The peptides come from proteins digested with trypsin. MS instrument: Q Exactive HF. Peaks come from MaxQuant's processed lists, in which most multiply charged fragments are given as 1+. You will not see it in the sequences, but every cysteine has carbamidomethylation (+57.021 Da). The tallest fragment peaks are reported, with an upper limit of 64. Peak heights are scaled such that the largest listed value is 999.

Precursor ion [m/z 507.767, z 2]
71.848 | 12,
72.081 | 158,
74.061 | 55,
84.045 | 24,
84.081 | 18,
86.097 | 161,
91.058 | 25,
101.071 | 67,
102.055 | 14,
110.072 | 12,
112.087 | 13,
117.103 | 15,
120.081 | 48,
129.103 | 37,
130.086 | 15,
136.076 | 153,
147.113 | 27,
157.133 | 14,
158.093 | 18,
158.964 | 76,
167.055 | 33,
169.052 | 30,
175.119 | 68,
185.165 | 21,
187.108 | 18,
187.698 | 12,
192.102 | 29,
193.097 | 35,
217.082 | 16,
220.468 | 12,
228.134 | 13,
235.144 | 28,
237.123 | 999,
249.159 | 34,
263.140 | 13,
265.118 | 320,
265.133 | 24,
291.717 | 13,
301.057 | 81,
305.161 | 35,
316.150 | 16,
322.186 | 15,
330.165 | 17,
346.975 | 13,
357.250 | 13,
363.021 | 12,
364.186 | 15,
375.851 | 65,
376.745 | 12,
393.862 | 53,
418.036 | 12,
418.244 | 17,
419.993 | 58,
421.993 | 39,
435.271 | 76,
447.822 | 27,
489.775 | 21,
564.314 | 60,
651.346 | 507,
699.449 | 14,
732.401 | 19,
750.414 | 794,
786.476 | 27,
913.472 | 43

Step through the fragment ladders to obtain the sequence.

Precursor (2+) at m/z 507.767: neutral mass 1013.519 Da.

From the C-terminus, the y series, with water plus one proton (19.018) as its origin:
y1 175.119: +156.101 = R
y2 322.186: +147.067 = F
y3 435.271: +113.085 = L/I
y4 564.314: +129.043 = E
y5 651.346: +87.032 = S
y6 750.414: +99.068 = V
y7 913.472: +163.058 = Y
Gap from the last y ion to MH+: 101.05 = T

Series: b; read from: N-terminus; start: a proton (1.007):
b2 265.118: +264.111 = a gap that could be T + Y
b3 364.186: +99.068 = V

Spectrum assigned to TYVSEIFR (calc. 1013.518 Da). The mass differences alone cannot distinguish L from I.

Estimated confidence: 99%
Assignments:
- immonium V, 72.081
- a1, 74.061
- immonium E-H2O, 84.045
- immonium L/I, 86.097
- immonium E, 102.055
- immonium R-NH3, 112.087
- immonium F, 120.081
- immonium Y, 136.076
- y1-NH3, 158.093
- y1, 175.119
- VS internal, 187.108
- SE internal, 217.082
- YV-CO internal, 235.144
- a2, 237.123
- YV internal, 263.140
- b2, 265.118
- y2-NH3, 305.161
- VSE internal, 316.150
- y2, 322.186
- SEI internal, 330.165
- b3, 364.186
- y3-NH3, 418.244
- y3, 435.271
- y4, 564.314
- y5, 651.346
- y6-H2O, 732.401
- y6, 750.414
- y7, 913.472